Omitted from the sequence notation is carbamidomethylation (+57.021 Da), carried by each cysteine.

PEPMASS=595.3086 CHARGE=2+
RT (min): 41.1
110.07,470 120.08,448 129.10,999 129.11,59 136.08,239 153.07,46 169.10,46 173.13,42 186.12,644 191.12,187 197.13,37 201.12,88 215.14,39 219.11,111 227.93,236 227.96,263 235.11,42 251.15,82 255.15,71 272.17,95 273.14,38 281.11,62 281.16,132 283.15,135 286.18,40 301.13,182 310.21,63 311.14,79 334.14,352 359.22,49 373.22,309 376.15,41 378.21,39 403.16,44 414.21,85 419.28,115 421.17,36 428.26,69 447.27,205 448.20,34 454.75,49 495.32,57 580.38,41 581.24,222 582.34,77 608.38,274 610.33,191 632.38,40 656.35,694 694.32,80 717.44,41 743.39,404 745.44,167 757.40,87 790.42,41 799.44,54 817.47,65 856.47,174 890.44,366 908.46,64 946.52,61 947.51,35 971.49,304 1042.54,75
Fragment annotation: 120.08 [imm. F] | 129.11 [imm. R] | 191.12 [a2] | 219.11 [b2] | 255.15 [y2-NH3] | 272.17 [y2] | 334.14 [b3] | 428.26 [y4] | 656.35 [y6] | 743.39 [y7] | 856.47 [y8] | 971.49 [y9] | 1042.54 [y10]
Suggested sequence: FADLSPMGVPR
P(correct): 99%
Modified residues: none; Molecular formula: C53H84N14O15S; Monoisotopic mass: 1188.5961 Da; Explained intensity: 30%; Backbone bonds with an ion: 7 of 10; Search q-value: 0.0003; Source protein: Cytochrome P450 (LOC101712634, G5C9V9); Position in protein: 359-369; Species: Heterocephalus glaber; Stretches of unproven order: P6-M7, G8-V9, P10-R11

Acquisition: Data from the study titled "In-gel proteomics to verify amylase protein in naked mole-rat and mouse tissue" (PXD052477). Species in the dataset: Mus musculus and Heterocephalus glaber. Recorded for this sample: extract: in-gel tryptic digest. Digestion protease: trypsin. Measured on Orbitrap Exploris 480 (HCD).